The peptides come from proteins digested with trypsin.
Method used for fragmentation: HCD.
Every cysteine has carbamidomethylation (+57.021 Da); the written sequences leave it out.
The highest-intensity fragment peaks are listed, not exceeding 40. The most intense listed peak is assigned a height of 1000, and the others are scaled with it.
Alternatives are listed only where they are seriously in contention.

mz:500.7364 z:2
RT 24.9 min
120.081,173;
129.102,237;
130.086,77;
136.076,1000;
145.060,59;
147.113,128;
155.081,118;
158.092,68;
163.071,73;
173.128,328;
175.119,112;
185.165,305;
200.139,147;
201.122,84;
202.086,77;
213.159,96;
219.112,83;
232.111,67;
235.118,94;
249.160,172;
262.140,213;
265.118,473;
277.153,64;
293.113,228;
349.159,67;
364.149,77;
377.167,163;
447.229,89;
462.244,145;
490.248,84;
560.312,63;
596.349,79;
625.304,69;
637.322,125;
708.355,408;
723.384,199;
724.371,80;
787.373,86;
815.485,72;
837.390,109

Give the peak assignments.
y1 147.113 | y2 262.140 | y3 377.167 | y4 490.248 | y5 637.322 | y6 708.355 | y7 837.390 | b2 293.113 | b3 364.149 | y1-H2O 129.102 | y1-NH3 130.086 | a2 265.118 | int(AF) 219.112 | F immonium 120.081 | Y immonium 136.076

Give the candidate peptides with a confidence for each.
YEAFIDDK (prob. 0.99)

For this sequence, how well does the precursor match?
Compared with the calculated m/z (500.7347), the error amounts to +3.3 ppm.

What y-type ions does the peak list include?
y1, y2, y3, y4, y5, y6 and y7.

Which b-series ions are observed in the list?
b2 and b3.